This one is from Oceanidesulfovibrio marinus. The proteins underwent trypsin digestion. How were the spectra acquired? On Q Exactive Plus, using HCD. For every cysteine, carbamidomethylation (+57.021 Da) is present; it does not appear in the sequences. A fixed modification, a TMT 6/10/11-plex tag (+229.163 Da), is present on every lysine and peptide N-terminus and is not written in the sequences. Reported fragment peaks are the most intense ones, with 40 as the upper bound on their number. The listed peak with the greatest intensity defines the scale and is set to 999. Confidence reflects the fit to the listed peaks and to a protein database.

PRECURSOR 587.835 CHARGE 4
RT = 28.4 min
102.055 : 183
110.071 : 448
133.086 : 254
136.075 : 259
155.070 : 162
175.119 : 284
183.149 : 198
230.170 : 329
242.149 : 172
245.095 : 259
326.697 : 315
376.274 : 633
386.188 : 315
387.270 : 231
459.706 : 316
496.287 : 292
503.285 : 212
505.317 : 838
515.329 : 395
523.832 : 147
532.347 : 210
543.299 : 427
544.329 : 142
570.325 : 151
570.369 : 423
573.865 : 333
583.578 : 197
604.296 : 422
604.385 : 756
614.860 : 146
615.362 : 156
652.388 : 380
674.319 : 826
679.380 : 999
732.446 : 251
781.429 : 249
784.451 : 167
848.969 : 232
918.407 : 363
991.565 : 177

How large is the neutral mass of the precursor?
In daltons, 2347.311, from (m/z − 1.00728) × 4.

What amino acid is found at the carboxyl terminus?
Arginine, R.

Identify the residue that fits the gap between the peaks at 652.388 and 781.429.
Gap: 129.041 | Match: glutamate (E) | Residue mass: 129.043

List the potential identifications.
MNEPIKGEPIEHQVLR (99%)

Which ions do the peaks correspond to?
{"E immonium": 102.055, "H immonium": 110.071, "y1": 175.119, "tag ion": 230.170, "y5(2+)": 326.697, "y3": 387.270, "y8(2+)": 496.287, "y4": 515.329, "internal KGE": 544.329, "prec-17(4+)": 583.578, "b3": 604.296, "b7(2+)": 614.860, "b7(2+) 13C": 615.362, "y5": 652.388, "b8(2+)": 679.380, "y6": 781.429, "b10(2+)": 784.451, "b11(2+)": 848.969, "y8": 991.565}
Probably mixed in: EGEEPM(ox)LQVEK [z=3] - y1 376.274, y2 505.317, y3 604.385, b4 674.319, y4 732.446, b6 918.407